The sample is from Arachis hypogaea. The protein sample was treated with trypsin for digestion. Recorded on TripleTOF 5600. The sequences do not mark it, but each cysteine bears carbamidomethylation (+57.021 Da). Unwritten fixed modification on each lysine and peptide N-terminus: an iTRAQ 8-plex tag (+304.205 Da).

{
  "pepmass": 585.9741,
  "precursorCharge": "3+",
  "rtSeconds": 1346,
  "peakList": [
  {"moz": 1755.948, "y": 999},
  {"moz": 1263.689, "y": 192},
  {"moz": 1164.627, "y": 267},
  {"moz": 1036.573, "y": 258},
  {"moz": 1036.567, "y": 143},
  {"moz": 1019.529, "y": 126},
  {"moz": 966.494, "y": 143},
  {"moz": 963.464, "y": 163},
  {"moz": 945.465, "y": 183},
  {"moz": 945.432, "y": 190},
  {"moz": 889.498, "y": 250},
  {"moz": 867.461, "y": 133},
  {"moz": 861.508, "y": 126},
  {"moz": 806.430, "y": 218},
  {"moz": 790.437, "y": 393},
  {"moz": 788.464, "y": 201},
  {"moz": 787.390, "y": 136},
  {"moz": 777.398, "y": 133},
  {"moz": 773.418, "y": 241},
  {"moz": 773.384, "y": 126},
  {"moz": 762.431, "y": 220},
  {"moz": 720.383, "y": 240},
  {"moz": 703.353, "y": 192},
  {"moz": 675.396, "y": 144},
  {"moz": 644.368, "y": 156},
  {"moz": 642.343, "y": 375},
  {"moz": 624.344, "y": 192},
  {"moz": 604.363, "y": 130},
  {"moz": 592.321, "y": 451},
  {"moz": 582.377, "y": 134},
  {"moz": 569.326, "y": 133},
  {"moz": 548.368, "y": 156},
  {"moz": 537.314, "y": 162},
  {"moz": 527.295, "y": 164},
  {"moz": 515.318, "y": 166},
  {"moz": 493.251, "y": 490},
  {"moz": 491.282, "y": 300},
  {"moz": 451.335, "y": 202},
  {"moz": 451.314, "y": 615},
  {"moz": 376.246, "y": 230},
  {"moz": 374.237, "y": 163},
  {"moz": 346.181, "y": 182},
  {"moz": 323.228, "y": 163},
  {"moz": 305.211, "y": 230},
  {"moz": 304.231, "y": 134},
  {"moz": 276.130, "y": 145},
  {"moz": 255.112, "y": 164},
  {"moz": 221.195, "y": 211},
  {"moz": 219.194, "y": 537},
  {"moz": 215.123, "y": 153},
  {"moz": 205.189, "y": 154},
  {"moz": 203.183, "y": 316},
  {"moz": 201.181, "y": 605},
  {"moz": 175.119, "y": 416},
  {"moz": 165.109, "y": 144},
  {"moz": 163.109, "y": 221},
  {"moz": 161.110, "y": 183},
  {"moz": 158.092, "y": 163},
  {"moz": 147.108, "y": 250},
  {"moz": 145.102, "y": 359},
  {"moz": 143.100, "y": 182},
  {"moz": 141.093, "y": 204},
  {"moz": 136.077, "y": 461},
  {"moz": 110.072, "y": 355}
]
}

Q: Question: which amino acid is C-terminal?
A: Arginine (R)

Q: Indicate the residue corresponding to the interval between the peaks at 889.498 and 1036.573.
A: The residue mass of phenylalanine (F) is 147.068, which matches the gap of 147.075.

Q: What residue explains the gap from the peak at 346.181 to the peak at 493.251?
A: The distance between the peaks is 147.070, which fits the residue mass of phenylalanine (F), 147.068.

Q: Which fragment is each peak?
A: y1 at 175.119 | y3 at 346.181 | y4 at 493.251 | y5 at 592.321 | y6 at 720.383 | y7 at 867.461 | b1 at 376.246 | b4 at 790.437 | b5 at 889.498 | b6 at 1036.573 | b7 at 1164.627 | b8 at 1263.689 | y1-NH3 at 158.092 | y6-NH3 at 703.353 | b2-NH3 at 515.318 | b3-NH3 at 644.368 | b4-NH3 at 773.418 | b6-NH3 at 1019.529 | a5 at 861.508 | parent at 1755.948 | tag ion at 305.211

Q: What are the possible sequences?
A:
#1 AREEVFQVFGNR 99%

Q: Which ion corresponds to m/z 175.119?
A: The ion y1 gives the peak at m/z 175.119; it corresponds to the last residue (R), charge 1+.

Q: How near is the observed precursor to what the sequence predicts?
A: The calculated m/z comes out at 585.9863, for an error of -20.8 ppm.

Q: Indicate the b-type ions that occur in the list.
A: b1, b4, b5, b6, b7 and b8.